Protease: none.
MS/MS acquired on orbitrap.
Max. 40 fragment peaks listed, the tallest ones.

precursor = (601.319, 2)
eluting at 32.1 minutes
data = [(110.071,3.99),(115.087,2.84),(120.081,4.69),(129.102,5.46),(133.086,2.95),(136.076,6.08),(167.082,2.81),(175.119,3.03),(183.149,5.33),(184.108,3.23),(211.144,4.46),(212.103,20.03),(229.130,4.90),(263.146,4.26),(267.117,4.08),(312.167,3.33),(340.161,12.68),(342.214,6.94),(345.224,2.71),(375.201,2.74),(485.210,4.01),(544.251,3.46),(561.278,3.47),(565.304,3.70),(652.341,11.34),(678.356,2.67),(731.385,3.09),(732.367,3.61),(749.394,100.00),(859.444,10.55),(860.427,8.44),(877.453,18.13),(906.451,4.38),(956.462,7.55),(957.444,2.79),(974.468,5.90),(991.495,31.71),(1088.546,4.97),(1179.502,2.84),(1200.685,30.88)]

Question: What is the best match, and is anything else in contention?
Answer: LPNQPSGYRVA, probability 99%

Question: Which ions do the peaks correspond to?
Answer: y7 = 749.394, y9 = 991.495, int(PN) = 212.103, y8 = 877.453, int(PNQ) = 340.161, y6 = 652.341, y8-H2O = 859.444, y8-NH3 = 860.427, immonium Y = 136.076, y9-NH3 = 974.468, a2 = 183.149, y10 = 1088.546, b2 = 211.144, y5 = 565.304, y7-NH3 = 732.367, int(PSGYR) = 561.278, int(PN-CO) = 184.108, y7-H2O = 731.385, y7²⁺ = 375.201, y3 = 345.224

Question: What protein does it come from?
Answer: Cytotoxic granule associated RNA binding protein TIA1 (TIA1, P31483), residues 371 to 381.